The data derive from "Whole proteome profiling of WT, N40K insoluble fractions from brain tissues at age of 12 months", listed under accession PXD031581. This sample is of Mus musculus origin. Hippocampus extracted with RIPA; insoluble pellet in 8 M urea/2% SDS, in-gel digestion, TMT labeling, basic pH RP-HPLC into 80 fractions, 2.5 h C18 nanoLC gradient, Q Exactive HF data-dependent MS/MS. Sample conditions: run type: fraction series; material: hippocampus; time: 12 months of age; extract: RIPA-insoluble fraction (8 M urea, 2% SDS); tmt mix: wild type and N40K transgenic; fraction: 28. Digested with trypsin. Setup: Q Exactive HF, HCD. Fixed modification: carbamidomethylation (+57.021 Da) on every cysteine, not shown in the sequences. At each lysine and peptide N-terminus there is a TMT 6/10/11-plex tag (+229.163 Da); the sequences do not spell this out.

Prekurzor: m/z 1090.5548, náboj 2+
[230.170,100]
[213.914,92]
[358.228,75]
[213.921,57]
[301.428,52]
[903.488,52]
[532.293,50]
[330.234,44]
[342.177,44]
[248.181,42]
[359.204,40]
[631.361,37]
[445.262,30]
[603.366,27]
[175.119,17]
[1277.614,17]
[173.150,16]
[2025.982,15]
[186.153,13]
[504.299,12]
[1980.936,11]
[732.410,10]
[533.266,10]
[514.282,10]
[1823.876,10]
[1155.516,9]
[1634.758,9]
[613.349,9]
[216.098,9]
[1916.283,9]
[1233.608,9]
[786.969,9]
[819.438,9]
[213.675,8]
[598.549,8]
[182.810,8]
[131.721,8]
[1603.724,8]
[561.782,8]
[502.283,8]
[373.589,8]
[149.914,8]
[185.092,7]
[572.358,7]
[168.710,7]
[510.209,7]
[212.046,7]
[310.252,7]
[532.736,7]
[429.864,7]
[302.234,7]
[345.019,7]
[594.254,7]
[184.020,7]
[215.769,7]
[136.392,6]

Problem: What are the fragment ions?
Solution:
- y1 +R, 175.119
- y3 +PS, 359.204
- y5 +SS, 533.266
- y9, 903.488
- y12 +SQD, 1233.608
- b1 +Q, 358.228
- b2 +S, 445.262
- b3 +S, 532.293
- b4 +V, 631.361
- b5 +T, 732.410
- b6 +S, 819.438
- b10, 1277.614
- y3-NH3, 342.177
- b3-H2O, 514.282
- b4-H2O, 613.349
- a1, 330.234
- a3, 504.299
- a4, 603.366
- internal SP, 185.092
- internal SQ, 216.098
- tag ion, 230.170

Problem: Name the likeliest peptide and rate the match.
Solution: QSSVTSQSQDVASLSSPSR 99%

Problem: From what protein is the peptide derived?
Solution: Calcium-transporting ATPase (Atp2b2, S4R1C4), residues 1115 to 1133.

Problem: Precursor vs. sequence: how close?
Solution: The error is +1.4 ppm relative to the theoretical m/z of 1090.5533.

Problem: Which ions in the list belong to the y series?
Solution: y1, y3, y5, y9 and y12.